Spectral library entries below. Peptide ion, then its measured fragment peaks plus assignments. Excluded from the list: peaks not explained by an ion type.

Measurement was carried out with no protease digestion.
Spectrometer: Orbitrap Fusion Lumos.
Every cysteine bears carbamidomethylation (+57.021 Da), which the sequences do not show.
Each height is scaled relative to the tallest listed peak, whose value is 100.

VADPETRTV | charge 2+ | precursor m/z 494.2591
143.118	9.0 [a2]
171.113	9.4 [b2]
286.139	7.0 [b3]
375.233	1.0 [y3]
476.282	10.3 [y4]
484.251	1.2 [int(PETR)]
587.314	1.3 [y5-18]
605.324	8.9 [y5]
684.368	2.6 [y6-18]
685.356	1.2 [y6-17]
702.377	100.0 [y6]
799.393	1.9 [y7-18]
817.404	30.0 [y7]
888.440	15.8 [y8]
Probability correct: 99%